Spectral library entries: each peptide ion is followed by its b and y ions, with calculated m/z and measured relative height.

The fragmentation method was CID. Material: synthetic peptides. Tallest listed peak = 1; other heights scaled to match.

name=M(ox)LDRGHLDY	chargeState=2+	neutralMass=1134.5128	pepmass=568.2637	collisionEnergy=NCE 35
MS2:
182.0812 ... 0.03 <y1>
261.1267 ... 0.03 <b2>
297.1081 ... 0.06 <y2>
363.6712 ... 0.20 <b6++>
376.1537 ... 0.02 <b3>
410.1922 ... 0.03 <y3>
420.2133 ... 0.24 <b7++>
477.7267 ... 1.00 <b8++>
532.2548 ... 0.02 <b4>
589.2762 ... 0.01 <b5>
726.3351 ... 0.23 <b6>
760.3737 ... 0.04 <y6>
839.4193 ... 0.09 <b7>
875.4006 ... 0.03 <y7>
954.4462 ... 0.01 <b8>
//

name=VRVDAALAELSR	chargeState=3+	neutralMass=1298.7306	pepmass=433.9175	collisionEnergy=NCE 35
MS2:
175.1190 ... 0.04 <y1>
252.6425 ... 0.05 <y4++>
262.1510 ... 0.23 <y2>
288.1610 ... 0.28 <y5++>
306.6768 ... 0.04 <b6++>
344.7030 ... 0.28 <y6++>
355.2452 ... 0.01 <b3>
363.2189 ... 0.60 <b7++>
375.2350 ... 0.41 <y3>
380.2216 ... 0.06 <y7++>
398.7374 ... 1.00 <b8++>
415.7402 ... 0.19 <y8++>
463.2587 ... 0.34 <b9++>
470.2722 ... 0.04 <b4>
473.2536 ... 0.01 <y9++>
504.2776 ... 0.49 <y4>
519.8007 ... 0.50 <b10++>
541.3093 ... 0.05 <b5>
563.3168 ... 0.16 <b11++>
575.3148 ... 0.36 <y5>
600.8384 ... 0.54 <y11++>
612.3464 ... 0.28 <b6>
688.3988 ... 0.04 <y6>
725.4304 ... 0.23 <b7>
796.4676 ... 0.04 <b8>
925.5101 ... 0.03 <b9>
//

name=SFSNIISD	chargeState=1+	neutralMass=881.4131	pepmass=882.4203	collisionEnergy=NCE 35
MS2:
436.1827 ... 0.06 <b4>
447.2449 ... 0.02 <y4>
549.2667 ... 0.82 <b5>
561.2878 ... 0.02 <y5>
648.3199 ... 0.07 <y6>
662.3508 ... 1.00 <b6>
749.3828 ... 0.35 <b7>
//